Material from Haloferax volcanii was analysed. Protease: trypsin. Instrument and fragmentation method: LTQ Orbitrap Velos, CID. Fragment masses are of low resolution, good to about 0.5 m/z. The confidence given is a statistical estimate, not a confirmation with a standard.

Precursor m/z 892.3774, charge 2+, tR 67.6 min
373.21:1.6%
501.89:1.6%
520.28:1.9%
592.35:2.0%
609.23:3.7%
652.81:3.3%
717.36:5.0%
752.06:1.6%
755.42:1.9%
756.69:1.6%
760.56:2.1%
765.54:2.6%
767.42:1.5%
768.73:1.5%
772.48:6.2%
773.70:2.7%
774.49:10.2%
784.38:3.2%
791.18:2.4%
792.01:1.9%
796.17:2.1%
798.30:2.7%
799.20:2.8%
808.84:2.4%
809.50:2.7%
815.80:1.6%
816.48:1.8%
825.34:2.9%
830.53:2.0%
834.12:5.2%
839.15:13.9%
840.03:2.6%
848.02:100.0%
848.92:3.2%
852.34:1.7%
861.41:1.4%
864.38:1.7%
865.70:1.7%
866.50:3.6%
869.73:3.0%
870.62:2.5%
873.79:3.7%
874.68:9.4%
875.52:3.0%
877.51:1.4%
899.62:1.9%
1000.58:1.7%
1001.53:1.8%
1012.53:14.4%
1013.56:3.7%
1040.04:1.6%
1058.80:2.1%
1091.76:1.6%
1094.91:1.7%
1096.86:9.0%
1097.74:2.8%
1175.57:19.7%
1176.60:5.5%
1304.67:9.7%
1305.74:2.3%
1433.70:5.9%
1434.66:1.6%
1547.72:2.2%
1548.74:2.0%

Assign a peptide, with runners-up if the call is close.
  DAIEHAM[+15.9949]DLYEENFA [99%]

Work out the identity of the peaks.
592.35 is y5-NH3 | 609.23 is y5 | 652.81 is b11^2 | 717.36 is b12^2 | 772.48 is y6 | 774.49 is b13^2 | 784.38 is b7 | 839.15 is b14-H2O^2 | 848.02 is b14^2 | 1012.53 is b9 | 1013.56 is b9 M+1 | 1175.57 is b10 | 1176.60 is b10 M+1 | 1304.67 is b11 | 1305.74 is b11 M+1 | 1433.70 is b12 | 1434.66 is b12 M+1 | 1547.72 is b13 | 1548.74 is b13 M+1

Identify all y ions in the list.
y5 and y6.

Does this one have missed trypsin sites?
No site was missed.

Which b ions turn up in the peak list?
b7, b9, b10, b11, b12, b13 and b14.

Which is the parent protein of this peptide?
Inorganic pyrophosphatase (ipp, D4GT97), residues 163 to 177.